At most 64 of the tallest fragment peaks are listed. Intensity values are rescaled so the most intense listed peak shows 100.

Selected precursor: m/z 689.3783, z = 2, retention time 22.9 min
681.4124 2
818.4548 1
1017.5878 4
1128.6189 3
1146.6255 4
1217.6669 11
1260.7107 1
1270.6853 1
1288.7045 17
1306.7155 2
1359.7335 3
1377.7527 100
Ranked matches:
* REKEFKAKEAAA, 0.90
Molecular formula: C60H100N18O19
Bonds covered: 5 of 11
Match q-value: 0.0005
Organism: Homo sapiens
Stretches of unproven order: R1-K6, A7-K8
Ions assigned: {"b6": 818.4548, "b8": 1017.5878, "b9": 1146.6255, "b10": 1217.6669, "b11": 1288.7045, "b9-H2O": 1128.6189, "b11-H2O": 1270.6853, "a11": 1260.7107, "precursor": 1377.7527}

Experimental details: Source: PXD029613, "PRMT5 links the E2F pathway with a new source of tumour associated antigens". Biological source: Homo sapiens. Recorded for this sample: strain: HCT116; material: colon cancer cells. Keep in mind that nobody digested this sample with a protease before measuring it. Spectra were acquired on Orbitrap Fusion Lumos.